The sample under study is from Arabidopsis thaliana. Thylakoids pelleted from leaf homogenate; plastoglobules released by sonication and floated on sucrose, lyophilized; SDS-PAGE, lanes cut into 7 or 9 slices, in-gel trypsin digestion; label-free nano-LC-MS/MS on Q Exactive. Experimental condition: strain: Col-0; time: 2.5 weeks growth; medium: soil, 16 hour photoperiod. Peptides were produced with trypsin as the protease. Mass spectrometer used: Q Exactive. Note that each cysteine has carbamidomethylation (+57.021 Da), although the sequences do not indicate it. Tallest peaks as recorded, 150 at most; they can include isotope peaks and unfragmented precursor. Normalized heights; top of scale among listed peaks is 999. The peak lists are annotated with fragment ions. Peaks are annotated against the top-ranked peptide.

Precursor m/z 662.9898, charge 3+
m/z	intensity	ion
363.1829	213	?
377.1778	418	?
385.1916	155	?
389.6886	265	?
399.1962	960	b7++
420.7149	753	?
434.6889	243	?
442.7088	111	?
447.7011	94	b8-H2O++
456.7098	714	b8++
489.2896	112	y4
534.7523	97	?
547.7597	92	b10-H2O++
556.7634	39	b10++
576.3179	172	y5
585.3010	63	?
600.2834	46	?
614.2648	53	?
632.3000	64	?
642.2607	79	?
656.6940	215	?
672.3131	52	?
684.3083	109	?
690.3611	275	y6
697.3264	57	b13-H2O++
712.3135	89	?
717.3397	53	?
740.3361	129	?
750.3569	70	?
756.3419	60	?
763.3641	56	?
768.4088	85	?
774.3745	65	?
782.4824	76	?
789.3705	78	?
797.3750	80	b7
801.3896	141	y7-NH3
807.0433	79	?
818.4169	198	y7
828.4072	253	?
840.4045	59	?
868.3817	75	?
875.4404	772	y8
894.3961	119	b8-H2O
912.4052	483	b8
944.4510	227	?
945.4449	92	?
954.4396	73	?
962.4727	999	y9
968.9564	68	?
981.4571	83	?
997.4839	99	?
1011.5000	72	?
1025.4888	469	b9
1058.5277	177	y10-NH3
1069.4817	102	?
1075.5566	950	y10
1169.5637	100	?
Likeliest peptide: SSLTDRIDISGQNSWVGK with an aluminium ion in place of three protons (+23.958 Da); the site is not settled
Confidence: 40%